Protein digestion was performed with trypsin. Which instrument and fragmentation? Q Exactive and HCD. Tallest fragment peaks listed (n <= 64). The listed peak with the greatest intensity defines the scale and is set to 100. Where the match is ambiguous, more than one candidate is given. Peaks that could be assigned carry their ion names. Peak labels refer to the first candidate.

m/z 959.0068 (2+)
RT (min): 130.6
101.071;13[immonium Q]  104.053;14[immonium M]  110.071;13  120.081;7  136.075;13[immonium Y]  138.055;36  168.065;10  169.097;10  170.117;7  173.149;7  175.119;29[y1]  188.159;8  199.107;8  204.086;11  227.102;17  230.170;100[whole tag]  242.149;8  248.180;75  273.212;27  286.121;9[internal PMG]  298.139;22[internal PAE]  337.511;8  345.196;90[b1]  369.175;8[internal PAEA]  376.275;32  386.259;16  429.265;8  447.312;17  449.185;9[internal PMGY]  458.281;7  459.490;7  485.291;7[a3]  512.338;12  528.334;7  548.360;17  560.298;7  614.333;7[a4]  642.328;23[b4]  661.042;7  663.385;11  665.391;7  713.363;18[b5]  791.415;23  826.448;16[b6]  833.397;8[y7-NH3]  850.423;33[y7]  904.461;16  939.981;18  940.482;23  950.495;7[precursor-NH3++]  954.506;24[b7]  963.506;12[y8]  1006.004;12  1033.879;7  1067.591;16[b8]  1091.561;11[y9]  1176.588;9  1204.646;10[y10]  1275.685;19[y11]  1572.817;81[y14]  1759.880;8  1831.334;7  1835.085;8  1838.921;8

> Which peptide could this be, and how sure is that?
{"[TMT6plex]-DPAEALQLPMGYVQR": "99%"}

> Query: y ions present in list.
y1, y7, y8, y9, y10, y11 and y14.

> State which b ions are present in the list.
b1, b4, b5, b6, b7 and b8.

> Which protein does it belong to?
Phenylalanine--tRNA ligase alpha subunit (Farsa, Q8C0C7), residues 281 to 295.

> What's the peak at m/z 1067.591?
m/z: 1067.591 | Ion: b8 | Description: the first 8 residues (DPAEALQL), charge 1+